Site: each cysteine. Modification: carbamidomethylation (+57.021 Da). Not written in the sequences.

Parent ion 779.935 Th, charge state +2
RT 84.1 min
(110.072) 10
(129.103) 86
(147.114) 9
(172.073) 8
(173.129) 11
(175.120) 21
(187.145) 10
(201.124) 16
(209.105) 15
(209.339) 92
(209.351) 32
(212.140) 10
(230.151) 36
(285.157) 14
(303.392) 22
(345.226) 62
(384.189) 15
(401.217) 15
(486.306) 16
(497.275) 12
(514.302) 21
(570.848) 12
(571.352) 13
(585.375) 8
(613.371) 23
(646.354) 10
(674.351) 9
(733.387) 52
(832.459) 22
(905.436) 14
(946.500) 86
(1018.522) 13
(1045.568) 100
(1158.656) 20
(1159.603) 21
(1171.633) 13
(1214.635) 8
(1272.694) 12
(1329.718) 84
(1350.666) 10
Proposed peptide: TKGNIVNVSSVN[+0.9840]GIR - 99%
PTMs: deamidation on N12; Formula: C65H115N21O23; Calculated monoisotopic mass: 1557.8475 Da; Bond coverage: 10 of 14; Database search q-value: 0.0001; Observed mass: 1557.855 Da
Interpreted peaks: [(175.120, "y1"), (345.226, "y3"), (646.354, "y6"), (733.387, "y7"), (832.459, "y8"), (946.500, "y9"), (1045.568, "y10"), (1158.656, "y11"), (1272.694, "y12"), (1329.718, "y13"), (230.151, "b2"), (401.217, "b4"), (514.302, "b5"), (613.371, "b6"), (1214.635, "b12"), (212.140, "b2-H2O"), (384.189, "b4-NH3"), (497.275, "b5-NH3"), (486.306, "a5"), (585.375, "a6"), (172.073, "internal GN"), (285.157, "internal GNI")]

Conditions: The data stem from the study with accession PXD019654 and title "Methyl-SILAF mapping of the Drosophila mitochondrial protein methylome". Species of origin: Drosophila melanogaster. Proteins were subjected to digestion with trypsin. Peptide fragmentation: HCD.